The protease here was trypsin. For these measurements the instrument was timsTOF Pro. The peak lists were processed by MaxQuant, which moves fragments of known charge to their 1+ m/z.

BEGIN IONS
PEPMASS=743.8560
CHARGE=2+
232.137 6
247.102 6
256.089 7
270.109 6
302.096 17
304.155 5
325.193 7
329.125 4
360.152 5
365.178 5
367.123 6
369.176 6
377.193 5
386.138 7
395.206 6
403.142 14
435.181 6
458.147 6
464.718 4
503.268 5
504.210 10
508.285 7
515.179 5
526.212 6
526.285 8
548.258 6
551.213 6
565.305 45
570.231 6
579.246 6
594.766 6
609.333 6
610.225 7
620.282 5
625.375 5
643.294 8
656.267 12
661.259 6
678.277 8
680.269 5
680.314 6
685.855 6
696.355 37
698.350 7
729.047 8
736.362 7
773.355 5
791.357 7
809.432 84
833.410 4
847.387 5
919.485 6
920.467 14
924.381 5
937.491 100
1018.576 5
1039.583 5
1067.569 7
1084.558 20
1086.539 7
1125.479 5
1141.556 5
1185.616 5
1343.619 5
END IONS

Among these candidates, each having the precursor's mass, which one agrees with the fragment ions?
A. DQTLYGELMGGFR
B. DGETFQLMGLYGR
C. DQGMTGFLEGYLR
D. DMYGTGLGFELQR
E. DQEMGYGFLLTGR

B fits best. Ion types: b and y; matched: 0 for A, 13 for B, 1 for C, 1 for D and 1 for E.

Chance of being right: 0.99
What each peak is: y2 at 232.137; b3 at 302.096; y3-H2O at 377.193; y3 at 395.206; b4 at 403.142; y4 at 508.285; y5 at 565.305; b6-NH3 at 661.259; b6 at 678.277; y6 at 696.355; b7-H2O at 773.355; b7 at 791.357; y7 at 809.432; y8-NH3 at 920.467; y8 at 937.491; y9 at 1084.558; y10 at 1185.616